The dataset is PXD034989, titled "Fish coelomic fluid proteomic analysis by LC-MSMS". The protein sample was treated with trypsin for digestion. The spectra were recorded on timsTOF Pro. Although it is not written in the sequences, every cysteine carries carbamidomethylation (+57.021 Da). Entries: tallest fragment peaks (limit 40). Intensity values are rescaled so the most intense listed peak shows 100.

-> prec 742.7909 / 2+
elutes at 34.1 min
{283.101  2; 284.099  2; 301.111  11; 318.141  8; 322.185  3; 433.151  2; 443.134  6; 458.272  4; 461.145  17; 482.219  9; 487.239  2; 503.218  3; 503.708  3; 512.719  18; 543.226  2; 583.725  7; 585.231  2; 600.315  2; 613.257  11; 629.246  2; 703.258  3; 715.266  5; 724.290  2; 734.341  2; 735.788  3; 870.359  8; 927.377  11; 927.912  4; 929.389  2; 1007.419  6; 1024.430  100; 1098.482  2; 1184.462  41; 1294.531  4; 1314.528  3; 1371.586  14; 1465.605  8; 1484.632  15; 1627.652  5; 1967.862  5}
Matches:
* DGQCPGEQMCFR	near certain
Mods: only the fixed ones | Calculated mass: 1483.5643 Da | Mass error: +2.0 ppm | Matched intensity: 69% | Bonds covered: 7 of 11 | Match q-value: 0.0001 | From protein: WAP domain-containing protein (A0A8C7M6I9) | Position in protein: 82-93 | Order taken from the database: D1-Q3, E7-Q8, F11-R12
Annotated peaks: {"y8": 1024.430, "y9": 1184.462, "y8++": 512.719, "b4": 461.145, "y7": 927.377, "b3": 301.111, "y4": 613.257, "y3": 482.219, "y6": 870.359, "y9-H2O++": 583.725, "b4-H2O": 443.134, "y2": 322.185, "y8-H2O++": 503.708, "y5-NH3": 724.290, "b3-H2O": 283.101, "a4": 433.151}